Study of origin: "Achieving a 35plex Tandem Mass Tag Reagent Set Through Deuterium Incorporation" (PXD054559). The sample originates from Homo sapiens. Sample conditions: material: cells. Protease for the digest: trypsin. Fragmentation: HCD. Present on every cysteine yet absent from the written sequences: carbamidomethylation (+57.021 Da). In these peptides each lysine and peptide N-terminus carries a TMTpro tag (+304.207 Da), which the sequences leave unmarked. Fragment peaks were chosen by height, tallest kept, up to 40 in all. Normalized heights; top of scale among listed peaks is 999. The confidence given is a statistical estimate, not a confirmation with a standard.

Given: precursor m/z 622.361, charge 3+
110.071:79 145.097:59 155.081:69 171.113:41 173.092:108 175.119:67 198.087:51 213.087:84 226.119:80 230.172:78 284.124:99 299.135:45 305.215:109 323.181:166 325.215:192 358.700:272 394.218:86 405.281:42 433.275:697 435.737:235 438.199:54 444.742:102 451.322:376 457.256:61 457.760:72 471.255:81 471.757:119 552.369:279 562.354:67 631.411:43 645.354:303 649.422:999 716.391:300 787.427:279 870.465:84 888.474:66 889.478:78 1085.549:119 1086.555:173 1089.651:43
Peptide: QPDAATAGSLPTK
P(correct): 0.99
Other contenders: nothing close
Modifications: only the fixed ones; Chemical formula: C69[13C]14H139N17[15N]4O26; Species: Homo sapiens; Observed mass: 1864.061 Da
Labelled peaks: 145.10 = int. AT-CO; 155.08 = int. AT-H2O; 173.09 = int. AT; 213.09 = int. PD; 284.12 = int. PDA; 305.22 = cleaved tag; 325.22 = y3²⁺; 405.28 = a1; 433.28 = b1; 451.32 = y1; 552.37 = y2; 631.41 = y3-H2O; 645.35 = b3; 649.42 = y3; 716.39 = b4; 787.43 = b5; 870.47 = b6-H2O; 888.47 = b6; 1085.55 = b9-H2O